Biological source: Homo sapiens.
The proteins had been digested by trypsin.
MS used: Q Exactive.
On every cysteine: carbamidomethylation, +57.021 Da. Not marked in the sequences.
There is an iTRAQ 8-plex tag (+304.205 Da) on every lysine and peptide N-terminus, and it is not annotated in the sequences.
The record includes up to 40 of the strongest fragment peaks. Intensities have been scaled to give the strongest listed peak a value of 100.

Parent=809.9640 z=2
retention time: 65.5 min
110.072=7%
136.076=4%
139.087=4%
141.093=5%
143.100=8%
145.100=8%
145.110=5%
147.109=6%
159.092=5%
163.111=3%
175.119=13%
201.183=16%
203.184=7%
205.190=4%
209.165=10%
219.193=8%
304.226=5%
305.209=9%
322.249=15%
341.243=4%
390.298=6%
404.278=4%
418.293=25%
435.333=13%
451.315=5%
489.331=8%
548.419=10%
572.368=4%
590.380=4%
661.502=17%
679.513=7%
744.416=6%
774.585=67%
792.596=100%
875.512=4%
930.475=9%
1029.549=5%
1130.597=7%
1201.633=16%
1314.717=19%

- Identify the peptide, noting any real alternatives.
  LATVGELQAAWR (high, 99%)

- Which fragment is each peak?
  175.119 -> y1 | 744.416 -> y6 | 930.475 -> y8 | 1029.549 -> y9 | 1130.597 -> y10 | 1201.633 -> y11 | 418.293 -> b1 | 489.331 -> b2 | 590.380 -> b3 | 875.512 -> b6 | 572.368 -> b3-H2O | 390.298 -> a1 | 159.092 -> W immonium

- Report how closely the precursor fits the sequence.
  Compared with the calculated m/z (809.9645), the error amounts to -0.7 ppm.

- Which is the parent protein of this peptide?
  Versican core protein (VCAN, P13611), residues 277 to 288.

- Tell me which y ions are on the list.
  y1, y6, y8, y9, y10 and y11.

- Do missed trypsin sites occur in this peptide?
  It has none.